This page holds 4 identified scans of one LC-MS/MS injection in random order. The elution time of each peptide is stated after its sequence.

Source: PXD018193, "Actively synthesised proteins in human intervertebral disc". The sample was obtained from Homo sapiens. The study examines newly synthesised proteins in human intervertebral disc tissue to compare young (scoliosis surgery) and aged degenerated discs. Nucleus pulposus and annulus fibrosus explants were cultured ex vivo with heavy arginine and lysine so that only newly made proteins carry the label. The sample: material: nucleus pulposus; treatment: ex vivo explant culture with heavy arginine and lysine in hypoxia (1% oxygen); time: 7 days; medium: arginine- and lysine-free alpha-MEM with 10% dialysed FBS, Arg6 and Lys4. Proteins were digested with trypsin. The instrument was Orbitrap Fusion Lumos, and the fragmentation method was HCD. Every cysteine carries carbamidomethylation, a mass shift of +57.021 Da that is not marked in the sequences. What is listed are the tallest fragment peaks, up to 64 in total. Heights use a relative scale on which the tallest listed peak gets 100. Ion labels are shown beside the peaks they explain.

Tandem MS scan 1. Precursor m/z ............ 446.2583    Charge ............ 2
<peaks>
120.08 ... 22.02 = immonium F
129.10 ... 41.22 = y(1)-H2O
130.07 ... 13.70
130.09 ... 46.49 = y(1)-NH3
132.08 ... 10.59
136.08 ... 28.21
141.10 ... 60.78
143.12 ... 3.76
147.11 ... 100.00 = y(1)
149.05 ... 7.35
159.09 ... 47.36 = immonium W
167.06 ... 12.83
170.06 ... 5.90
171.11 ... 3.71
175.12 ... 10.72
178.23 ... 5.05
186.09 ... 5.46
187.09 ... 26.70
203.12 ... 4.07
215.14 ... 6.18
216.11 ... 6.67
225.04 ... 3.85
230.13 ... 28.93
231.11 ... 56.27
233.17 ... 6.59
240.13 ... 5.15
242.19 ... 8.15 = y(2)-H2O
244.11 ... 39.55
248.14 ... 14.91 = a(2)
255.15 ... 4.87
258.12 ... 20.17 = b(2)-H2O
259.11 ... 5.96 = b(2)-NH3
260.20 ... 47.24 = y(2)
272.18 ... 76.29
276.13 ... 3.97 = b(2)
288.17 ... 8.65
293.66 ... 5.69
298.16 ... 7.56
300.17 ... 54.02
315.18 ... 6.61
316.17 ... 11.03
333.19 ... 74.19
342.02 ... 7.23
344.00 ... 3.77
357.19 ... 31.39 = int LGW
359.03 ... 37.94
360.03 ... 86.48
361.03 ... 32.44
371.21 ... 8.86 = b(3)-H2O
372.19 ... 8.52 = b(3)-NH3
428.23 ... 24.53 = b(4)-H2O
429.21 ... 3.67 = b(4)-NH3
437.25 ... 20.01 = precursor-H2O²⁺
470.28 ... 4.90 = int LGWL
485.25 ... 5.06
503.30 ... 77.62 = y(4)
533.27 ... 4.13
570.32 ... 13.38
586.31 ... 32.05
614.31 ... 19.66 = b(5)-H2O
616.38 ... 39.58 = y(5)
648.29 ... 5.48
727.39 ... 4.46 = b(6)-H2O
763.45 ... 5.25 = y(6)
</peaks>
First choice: QFLGWLK [99%]
Retention time: 85.6 min

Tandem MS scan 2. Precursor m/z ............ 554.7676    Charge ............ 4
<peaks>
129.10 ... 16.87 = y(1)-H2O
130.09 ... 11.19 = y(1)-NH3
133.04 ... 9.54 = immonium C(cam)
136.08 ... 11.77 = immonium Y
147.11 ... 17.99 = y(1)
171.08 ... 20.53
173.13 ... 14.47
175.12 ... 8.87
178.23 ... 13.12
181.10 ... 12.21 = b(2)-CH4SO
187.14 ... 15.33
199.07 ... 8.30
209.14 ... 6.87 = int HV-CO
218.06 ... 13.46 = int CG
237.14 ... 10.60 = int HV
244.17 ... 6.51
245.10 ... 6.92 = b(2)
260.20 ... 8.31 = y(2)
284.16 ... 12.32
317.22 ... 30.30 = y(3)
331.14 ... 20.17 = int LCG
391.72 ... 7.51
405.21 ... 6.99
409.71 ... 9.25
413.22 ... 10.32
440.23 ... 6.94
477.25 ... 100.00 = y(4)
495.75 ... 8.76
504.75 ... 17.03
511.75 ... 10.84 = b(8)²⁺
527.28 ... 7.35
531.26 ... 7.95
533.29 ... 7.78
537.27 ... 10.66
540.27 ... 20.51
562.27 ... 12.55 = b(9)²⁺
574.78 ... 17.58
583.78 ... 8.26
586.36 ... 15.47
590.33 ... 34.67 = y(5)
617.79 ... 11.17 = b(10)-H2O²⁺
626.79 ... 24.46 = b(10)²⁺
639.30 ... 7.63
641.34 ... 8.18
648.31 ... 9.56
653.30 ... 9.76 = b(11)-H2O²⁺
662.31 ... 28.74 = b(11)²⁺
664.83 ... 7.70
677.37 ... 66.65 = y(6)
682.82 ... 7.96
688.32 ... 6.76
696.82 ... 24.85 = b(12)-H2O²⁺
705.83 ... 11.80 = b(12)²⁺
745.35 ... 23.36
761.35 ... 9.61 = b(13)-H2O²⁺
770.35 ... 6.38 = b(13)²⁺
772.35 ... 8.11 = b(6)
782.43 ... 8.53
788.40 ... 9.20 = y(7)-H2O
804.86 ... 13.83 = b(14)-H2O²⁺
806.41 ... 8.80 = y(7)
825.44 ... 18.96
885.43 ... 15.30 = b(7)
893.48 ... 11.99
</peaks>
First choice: M[+15.9949]PHVQYIHTEASESLCGLK [99%]
Retention time: 46.1 min

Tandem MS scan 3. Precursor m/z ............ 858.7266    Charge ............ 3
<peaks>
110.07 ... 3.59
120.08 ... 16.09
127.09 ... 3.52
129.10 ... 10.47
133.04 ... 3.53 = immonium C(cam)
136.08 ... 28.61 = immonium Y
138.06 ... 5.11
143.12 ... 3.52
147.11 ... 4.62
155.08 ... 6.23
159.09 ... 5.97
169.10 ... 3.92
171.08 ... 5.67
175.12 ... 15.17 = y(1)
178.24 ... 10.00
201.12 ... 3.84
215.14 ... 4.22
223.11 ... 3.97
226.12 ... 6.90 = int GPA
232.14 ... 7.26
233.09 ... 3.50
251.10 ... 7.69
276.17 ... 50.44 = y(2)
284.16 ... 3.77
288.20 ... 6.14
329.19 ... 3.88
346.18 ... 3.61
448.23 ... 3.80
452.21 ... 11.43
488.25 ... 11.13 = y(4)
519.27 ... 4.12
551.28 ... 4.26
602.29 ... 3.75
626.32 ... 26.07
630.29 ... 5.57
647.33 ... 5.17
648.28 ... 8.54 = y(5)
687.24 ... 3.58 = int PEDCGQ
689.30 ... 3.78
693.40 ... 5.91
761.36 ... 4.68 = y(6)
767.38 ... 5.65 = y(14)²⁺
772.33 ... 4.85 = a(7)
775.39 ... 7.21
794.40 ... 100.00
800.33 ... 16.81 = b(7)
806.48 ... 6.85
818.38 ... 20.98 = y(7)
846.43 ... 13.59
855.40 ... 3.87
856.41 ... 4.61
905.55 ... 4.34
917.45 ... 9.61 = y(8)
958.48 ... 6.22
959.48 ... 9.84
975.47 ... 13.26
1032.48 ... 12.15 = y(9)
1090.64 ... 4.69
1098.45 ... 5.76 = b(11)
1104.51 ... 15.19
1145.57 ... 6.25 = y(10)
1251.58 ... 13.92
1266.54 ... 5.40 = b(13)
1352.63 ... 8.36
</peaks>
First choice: LPEDCGQPGSGPAYLDVGLCPDTR [99%]
Retention time: 95.5 min

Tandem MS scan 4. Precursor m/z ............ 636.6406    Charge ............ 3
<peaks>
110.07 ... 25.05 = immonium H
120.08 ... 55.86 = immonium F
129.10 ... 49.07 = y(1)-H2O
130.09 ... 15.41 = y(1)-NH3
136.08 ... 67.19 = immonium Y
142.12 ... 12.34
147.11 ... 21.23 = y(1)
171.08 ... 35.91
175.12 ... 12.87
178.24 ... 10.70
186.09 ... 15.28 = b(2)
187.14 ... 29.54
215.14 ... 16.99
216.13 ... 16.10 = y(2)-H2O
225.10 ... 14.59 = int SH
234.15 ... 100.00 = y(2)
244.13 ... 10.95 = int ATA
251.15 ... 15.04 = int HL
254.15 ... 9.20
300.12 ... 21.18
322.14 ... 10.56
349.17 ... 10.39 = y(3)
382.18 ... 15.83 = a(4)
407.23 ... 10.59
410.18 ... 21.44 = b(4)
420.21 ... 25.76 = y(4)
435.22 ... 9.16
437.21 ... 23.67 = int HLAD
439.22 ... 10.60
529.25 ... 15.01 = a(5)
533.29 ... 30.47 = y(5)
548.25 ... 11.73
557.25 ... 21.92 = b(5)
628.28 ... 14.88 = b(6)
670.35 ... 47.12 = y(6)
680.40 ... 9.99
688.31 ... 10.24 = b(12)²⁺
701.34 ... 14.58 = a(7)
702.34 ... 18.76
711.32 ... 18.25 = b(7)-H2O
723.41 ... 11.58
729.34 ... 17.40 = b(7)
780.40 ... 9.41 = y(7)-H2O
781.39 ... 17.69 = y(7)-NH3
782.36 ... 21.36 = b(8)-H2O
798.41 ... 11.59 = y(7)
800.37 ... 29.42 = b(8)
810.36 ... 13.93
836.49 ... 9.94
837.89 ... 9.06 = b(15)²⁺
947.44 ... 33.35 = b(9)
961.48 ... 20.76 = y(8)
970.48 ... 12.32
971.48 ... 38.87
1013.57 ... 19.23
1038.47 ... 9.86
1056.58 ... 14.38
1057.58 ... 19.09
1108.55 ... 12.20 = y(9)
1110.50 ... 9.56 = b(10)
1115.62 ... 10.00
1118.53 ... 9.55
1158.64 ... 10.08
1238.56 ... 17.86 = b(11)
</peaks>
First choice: ANSHFATAFYQHLADSK [99%]
Retention time: 56.8 min